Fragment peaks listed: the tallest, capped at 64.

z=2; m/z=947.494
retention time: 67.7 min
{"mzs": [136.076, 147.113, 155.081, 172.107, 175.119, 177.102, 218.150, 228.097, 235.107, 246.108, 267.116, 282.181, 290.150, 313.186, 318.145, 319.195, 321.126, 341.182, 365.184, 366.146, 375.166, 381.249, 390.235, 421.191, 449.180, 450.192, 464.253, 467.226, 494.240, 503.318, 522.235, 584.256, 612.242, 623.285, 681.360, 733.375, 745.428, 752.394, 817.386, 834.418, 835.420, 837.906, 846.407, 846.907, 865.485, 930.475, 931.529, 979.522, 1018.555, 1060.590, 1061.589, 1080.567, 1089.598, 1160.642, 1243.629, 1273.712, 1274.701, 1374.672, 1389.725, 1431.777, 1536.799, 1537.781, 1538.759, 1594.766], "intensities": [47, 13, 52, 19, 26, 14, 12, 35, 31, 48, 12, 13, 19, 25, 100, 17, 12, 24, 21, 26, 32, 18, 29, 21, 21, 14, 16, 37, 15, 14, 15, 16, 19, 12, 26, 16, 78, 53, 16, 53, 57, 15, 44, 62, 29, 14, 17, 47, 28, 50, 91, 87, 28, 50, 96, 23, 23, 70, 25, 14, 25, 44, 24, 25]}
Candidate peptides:
1. SGTIFDNVLITDDIATAK [near certain]
Mods: none
Formula: C83H136N20O30
Monoisotopic mass: 1892.9731 Da
Bonds covered: 9 of 17
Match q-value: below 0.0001
From protein: Calreticulin (LOC103507061, A0A3Q0IT49)
Protein positions: 297-314
Species: Diaphorina citri
Measured neutral mass: 1892.973 Da
Peaks accounted for: {"834.418": "y8", "1060.590": "y10", "246.108": "b3", "228.097": "b3-H2O", "390.235": "y4", "341.182": "b4-H2O", "319.195": "y3", "733.375": "y7", "503.318": "y5", "147.113": "y1", "218.150": "y2"}

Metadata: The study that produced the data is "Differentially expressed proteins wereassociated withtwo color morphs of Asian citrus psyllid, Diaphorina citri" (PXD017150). Species sampled: Diaphorina citri. The digesting enzyme was trypsin. Analysis was carried out on Q Exactive.